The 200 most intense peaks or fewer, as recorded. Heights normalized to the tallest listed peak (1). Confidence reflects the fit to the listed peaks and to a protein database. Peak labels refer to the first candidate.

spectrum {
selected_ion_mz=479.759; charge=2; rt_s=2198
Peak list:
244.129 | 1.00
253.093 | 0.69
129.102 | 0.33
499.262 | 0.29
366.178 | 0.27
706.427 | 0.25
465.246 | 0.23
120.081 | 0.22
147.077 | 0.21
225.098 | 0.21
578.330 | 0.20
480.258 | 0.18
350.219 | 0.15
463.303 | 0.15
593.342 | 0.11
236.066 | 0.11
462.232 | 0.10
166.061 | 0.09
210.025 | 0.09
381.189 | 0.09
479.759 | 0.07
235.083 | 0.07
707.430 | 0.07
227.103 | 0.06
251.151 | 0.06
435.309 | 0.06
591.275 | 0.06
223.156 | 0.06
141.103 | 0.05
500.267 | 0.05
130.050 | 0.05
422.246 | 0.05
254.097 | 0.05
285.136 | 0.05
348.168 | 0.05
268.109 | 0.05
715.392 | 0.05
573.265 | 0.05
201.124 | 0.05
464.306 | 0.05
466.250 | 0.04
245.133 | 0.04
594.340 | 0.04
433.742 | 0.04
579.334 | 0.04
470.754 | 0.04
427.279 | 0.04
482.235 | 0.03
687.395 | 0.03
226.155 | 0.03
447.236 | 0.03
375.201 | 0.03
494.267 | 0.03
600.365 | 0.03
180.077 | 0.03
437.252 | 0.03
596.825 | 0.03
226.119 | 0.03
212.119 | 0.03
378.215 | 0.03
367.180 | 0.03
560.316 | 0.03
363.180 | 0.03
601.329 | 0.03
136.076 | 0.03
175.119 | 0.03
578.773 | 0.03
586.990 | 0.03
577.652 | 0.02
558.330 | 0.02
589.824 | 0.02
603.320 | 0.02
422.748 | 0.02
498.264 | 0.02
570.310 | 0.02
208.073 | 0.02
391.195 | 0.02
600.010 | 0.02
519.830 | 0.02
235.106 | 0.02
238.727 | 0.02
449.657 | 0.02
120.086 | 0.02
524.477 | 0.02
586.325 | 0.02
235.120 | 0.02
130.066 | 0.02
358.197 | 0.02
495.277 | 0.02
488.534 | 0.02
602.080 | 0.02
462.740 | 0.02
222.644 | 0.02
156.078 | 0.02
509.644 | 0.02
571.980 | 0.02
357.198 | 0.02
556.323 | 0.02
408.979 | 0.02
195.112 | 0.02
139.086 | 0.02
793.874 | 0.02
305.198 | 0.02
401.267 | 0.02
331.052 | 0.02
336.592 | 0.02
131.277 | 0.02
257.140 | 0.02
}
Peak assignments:
- y1-NH3, 130.05
- y1, 147.08
- int HL-CO, 223.16
- a2, 225.10
- y2-H2O, 226.12
- y2-NH3, 227.10
- b2-H2O, 235.08
- int HP, 235.12
- y2, 244.13
- y2 isotope, 245.13
- int HL, 251.15
- b2, 253.09
- b2 isotope, 254.10
- b3-H2O, 348.17
- int HLV, 350.22
- b6++, 358.20
- y3-H2O, 363.18
- b3, 366.18
- b3 isotope, 367.18
- y3, 381.19
- y7++, 422.25
- y7++ isotope, 422.75
- a4, 437.25
- b4-H2O, 447.24
- int HLVL, 463.30
- int HLVL isotope, 464.31
- b4, 465.25
- b4 isotope, 466.25
- parent-H2O++, 470.75
- parent++, 479.76
- b5-H2O, 560.32
- b5, 578.33
- b5 isotope, 579.33
- y5, 593.34
- y5 isotope, 594.34
- a6, 687.40
- y6, 706.43
- y6 isotope, 707.43
- b6, 715.39
Peptide matches:
  DHLVLHPQ | confident, 99%
Mods: none
Theoretical neutral mass: 957.5032 Da
Explained intensity: 60%
Cleavages seen: 7 of 7
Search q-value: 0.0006
Observed mass: 957.503 Da
Peptide ends: one end was not made by the enzyme

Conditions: Protease: Asp-N. Acquisition details: instrument Orbitrap Exploris 480, fragmentation HCD.